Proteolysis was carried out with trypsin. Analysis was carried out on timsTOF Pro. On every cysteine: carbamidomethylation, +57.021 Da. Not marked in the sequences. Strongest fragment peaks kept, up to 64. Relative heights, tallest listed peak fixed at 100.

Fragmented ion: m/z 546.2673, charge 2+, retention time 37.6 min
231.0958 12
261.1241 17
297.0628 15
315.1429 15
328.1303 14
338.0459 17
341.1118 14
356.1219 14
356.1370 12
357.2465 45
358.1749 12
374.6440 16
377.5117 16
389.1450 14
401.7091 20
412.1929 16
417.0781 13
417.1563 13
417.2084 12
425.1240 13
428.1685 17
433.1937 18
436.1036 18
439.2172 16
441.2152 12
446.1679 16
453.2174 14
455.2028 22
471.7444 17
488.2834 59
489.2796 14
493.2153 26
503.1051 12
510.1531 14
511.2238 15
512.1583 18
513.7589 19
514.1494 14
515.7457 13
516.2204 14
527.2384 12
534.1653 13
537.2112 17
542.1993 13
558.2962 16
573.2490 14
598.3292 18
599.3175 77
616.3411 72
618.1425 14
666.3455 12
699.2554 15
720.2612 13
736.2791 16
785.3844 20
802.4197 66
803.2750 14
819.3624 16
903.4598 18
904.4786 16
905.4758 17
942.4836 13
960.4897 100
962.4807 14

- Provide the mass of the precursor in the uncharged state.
  Neutral mass: 1090.520 Da; formula: (m/z − 1.00728) × 2.

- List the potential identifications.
  MGTWQMPLK (prob. 99%)

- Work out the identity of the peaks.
  357.2465 y3
401.7091 y6++
471.7444 y8-H2O++
488.2834 y4
599.3175 y5-NH3
616.3411 y5
785.3844 y6-NH3
802.4197 y6
903.4598 y7
942.4836 y8-H2O
960.4897 y8

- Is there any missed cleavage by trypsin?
  No site was missed.

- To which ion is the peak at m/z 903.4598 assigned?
  m/z 903.4598 is labelled y7, which refers to the last 7 residues (TWQMPLK), charge 1+.

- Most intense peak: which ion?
  You are looking at y8 at m/z 960.4897, which corresponds to the last 8 residues (GTWQMPLK), charge 1+.

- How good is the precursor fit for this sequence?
  Error -9.4 ppm vs. calculated m/z 546.2725.